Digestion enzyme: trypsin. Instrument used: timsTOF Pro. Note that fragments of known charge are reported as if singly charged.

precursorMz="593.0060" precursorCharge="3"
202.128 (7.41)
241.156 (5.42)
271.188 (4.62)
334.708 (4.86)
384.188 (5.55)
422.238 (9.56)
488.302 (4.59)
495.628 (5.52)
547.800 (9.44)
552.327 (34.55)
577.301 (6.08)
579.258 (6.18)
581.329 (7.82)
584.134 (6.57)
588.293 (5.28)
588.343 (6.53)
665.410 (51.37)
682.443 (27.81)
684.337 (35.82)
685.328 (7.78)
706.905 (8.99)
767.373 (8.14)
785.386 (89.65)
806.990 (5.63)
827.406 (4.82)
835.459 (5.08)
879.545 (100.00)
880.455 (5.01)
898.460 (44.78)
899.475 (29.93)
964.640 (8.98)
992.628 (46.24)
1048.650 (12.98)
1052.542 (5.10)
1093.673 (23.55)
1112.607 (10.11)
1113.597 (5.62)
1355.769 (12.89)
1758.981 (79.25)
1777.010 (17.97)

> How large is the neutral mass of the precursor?
The calculation (m/z − 1.00728) × 3 returns 1775.996 Da.

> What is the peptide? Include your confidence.
RPNAILK(+86.04)LTDFGFAK
How sure: 0.90
Not ruled out: none

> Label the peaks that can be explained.
384.19 -> y7-H2O++; 422.24 -> y4; 488.30 -> b8-NH3++; 547.80 -> y9-H2O++; 552.33 -> b5; 665.41 -> b6; 684.34 -> y6; 706.91 -> b12++; 767.37 -> y7-H2O; 785.39 -> y7; 879.55 -> b7; 880.46 -> y8-H2O; 898.46 -> y8; 992.63 -> b8; 1093.67 -> b9; 1112.61 -> y9; 1355.77 -> b11; 1777.01 -> precursor

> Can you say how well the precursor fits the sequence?
Calculation gives m/z 593.0051, hence an error of +1.6 ppm.